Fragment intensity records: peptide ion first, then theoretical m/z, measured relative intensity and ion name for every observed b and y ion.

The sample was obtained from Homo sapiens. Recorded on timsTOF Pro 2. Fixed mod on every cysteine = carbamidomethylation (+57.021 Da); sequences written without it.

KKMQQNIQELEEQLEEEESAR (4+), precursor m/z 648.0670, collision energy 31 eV
333.188 57 y3
425.183 56 y7 2+
436.245 69 b7 2+
462.231 12 y4
500.274 32 b8 2+
564.795 60 b9 2+
591.273 23 y5
610.276 24 y10 2+
621.337 55 b10 2+
685.858 47 b11 2+
720.316 100 y6
750.380 34 b12 2+
758.398 22 b6
814.409 73 b13 2+
849.358 64 y7
870.951 23 b14 2+
871.482 11 b7
962.443 46 y8
999.540 55 b8
1128.583 12 b9

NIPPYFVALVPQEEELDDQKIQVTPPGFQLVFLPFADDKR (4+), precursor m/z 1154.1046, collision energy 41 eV
228.134 39 b2
303.214 46 y2
604.327 17 y10 2+
831.440 69 b7
848.426 47 y7
902.477 17 b8
923.996 46 y16 2+
1015.561 37 b9
1024.054 100 y18 2+
1108.579 90 y9
1114.630 88 b10
1207.647 46 y10
1220.126 36 b21 2+
1432.740 75 b25 2+

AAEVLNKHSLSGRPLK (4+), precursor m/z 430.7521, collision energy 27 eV
260.197 35 y2
329.206 66 y6 2+
357.250 38 y3
371.193 52 b4
385.748 11 y7 2+
484.277 12 b5
497.793 72 y9 2+
513.351 57 y4
561.841 55 y10 2+
570.372 12 y5
618.862 63 y11 2+
657.404 100 y6
675.404 46 y12 2+
770.488 56 y7
857.520 56 y8
863.473 51 b8
994.579 35 y9
1122.674 29 y10
1236.717 14 y11

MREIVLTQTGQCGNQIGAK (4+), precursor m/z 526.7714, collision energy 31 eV
275.171 57 y3
288.149 14 b2
388.255 39 y4
417.191 24 b3
488.237 14 y9 2+
516.314 27 y5
530.276 58 b4
536.795 6 b9 2+
567.272 15 y11 2+
629.335 15 b11 2+
629.344 100 b5
630.357 40 y6
681.825 6 y13 2+
687.378 38 y7
843.476 8 b7
847.409 15 y8

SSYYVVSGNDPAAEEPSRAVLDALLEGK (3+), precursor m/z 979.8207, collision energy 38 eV
338.135 67 b3
501.198 35 b4
600.266 69 b5
684.896 63 y13 2+
699.335 21 b6
786.367 43 b7
843.388 13 b8
849.457 53 y16 2+
884.976 10 y17 2+
933.502 13 y18 2+
957.562 29 y9
1048.037 61 y20 2+
1076.548 44 y21 2+
1120.064 100 y22 2+
1169.598 30 y23 2+
1219.132 10 y24 2+

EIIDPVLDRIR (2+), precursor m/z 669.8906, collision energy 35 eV
243.134 22 b2
288.203 20 y2
356.218 20 b3
444.304 100 y3
471.245 81 b4
672.415 20 y5
983.563 20 y8

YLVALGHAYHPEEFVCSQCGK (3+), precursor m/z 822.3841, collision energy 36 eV
277.155 33 b2
364.165 11 y3
376.223 26 b3
447.260 49 b4
492.223 60 y4
563.296 37 b10 2+
579.255 100 y5
611.822 31 b11 2+
617.366 11 b6
670.784 52 y11 2+
676.343 29 b12 2+
739.286 26 y6
739.314 27 y12 2+
814.399 29 b14 2+
838.355 35 y7
856.364 21 y14 2+
863.933 30 b15 2+
924.893 10 y15 2+
953.404 56 y16 2+
985.423 52 y8
988.525 10 b9
1009.946 11 y17 2+
1045.465 43 y18 2+
1051.494 11 b18 2+
1094.999 10 y19 2+
1114.466 10 y9
1125.584 52 b10
1131.509 12 b19 2+
1151.541 11 y20 2+
1340.561 55 y11
1477.620 24 y12

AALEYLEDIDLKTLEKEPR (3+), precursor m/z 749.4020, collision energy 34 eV
256.166 24 b3
272.172 48 y2
385.208 89 b4
386.222 26 y6 2+
401.214 26 y3
500.793 46 y8 2+
529.309 52 y4
548.271 53 b5
557.335 62 y9 2+
614.848 49 y10 2+
658.352 49 y5
661.356 71 b6
671.390 24 y11 2+
728.904 13 y12 2+
771.436 58 y6
793.425 93 y13 2+
794.927 30 b14 2+
849.967 68 y14 2+
872.484 26 y7
905.425 11 b8
923.496 67 b16 2+
931.499 100 y15 2+
988.017 43 b17 2+
996.020 99 y16 2+
1000.579 47 y8
1052.562 57 y17 2+
1088.081 48 y18 2+
1113.663 30 y9
1228.690 11 y10
1341.774 11 y11

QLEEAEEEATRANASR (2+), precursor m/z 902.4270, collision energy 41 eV
333.188 33 y3
447.231 100 y4
500.235 33 b4
518.268 97 y5
571.272 87 b5
846.454 37 y8
1471.666 70 b13